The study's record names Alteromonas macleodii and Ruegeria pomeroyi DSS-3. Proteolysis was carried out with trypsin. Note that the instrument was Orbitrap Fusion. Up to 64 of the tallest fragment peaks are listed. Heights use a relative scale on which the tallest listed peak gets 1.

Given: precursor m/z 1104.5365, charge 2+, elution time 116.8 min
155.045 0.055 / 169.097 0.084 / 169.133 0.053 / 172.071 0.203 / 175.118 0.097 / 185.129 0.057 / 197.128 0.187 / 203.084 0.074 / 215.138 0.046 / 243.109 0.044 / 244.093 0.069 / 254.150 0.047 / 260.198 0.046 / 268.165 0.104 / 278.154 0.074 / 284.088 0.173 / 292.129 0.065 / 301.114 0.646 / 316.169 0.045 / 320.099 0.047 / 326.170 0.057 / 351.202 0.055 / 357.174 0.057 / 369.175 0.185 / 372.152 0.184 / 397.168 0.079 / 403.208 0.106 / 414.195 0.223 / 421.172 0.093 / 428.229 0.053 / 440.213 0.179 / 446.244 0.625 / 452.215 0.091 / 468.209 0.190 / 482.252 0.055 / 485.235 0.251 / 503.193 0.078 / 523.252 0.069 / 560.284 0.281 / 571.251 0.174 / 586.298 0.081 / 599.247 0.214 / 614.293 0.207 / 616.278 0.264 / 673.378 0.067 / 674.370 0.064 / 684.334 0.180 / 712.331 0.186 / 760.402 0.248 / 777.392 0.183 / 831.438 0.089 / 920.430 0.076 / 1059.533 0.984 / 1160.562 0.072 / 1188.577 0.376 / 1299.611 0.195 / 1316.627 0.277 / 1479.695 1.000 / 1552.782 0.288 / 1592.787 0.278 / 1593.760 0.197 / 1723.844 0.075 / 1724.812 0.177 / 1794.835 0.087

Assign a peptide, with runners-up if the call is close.
GNEIAMIYQEPMASLNPAMK
Conf.: 0.90
Also possible: nothing close

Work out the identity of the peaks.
{"155.045": "b2-17", "169.097": "int(PA)", "172.071": "b2", "185.129": "int(IA)", "203.084": "int(AM)", "244.093": "int(NE)", "278.154": "y2", "284.088": "b3-17", "292.129": "int(YQ)", "301.114": "b3", "316.169": "int(IAM)", "357.174": "int(NEI)", "397.168": "b4-17", "414.195": "b4", "421.172": "int(YQE)", "446.244": "y4", "468.209": "b5-17", "485.235": "b5", "560.284": "y5", "599.247": "b6-17", "614.293": "int(PMASLN)", "616.278": "b6", "673.378": "y6", "712.331": "b7-17", "760.402": "y7", "831.438": "y8", "1059.533": "y10", "1188.577": "y11", "1299.611": "y12-17", "1316.627": "y12", "1479.695": "y13", "1592.787": "y14", "1723.844": "y15", "1794.835": "y16"}

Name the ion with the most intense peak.
The ion y13 gives the peak at m/z 1479.695; it corresponds to the last 13 residues (YQEPMASLNPAMK), charge 1+.

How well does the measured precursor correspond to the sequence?
By calculation the m/z is 1104.5285, which means an error of +7.2 ppm.

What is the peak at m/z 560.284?
The peak at m/z 560.284 comes from y5, that is, the last 5 residues (NPAMK), charge 1+.

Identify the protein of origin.
Oligopeptide/dipeptide ABC transporter, ATP-binding protein (SPO1656, Q5LSW0, Ruegeria pomeroyi), residues 140 to 159; it is shared, with other genes numbering 1.